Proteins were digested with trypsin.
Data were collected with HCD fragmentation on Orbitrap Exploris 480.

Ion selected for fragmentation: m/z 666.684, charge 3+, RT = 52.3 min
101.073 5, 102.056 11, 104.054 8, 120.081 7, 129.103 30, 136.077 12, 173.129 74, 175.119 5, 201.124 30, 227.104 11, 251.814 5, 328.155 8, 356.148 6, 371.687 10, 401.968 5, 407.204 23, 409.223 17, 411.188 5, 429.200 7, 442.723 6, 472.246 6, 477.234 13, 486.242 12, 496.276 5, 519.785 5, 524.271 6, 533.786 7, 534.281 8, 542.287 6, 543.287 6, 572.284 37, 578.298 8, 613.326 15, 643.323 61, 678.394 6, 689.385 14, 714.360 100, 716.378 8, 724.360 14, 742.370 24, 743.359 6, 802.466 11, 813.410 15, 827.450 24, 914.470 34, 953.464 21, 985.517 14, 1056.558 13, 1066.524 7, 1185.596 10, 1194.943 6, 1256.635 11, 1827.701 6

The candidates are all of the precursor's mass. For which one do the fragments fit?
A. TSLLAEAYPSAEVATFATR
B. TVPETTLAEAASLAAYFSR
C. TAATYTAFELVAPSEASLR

The answer is TVPETTLAEAASLAAYFSR, option B. Count the b and y ions that match: 1 for A, 12 for B and 1 for C.

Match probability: 99%
Ion assignments: {"175.119": "y1", "409.223": "y3", "572.284": "y4", "643.323": "y5", "714.360": "y6", "827.450": "y7", "914.470": "y8", "985.517": "y9", "1056.558": "y10", "1185.596": "y11", "1256.635": "y12", "201.124": "b2", "173.129": "a2", "227.104": "int PE", "328.155": "int PET", "429.200": "int PETT", "542.287": "int PETTL", "613.326": "int PETTLA", "102.056": "imm. E", "120.081": "imm. F", "136.077": "imm. Y"}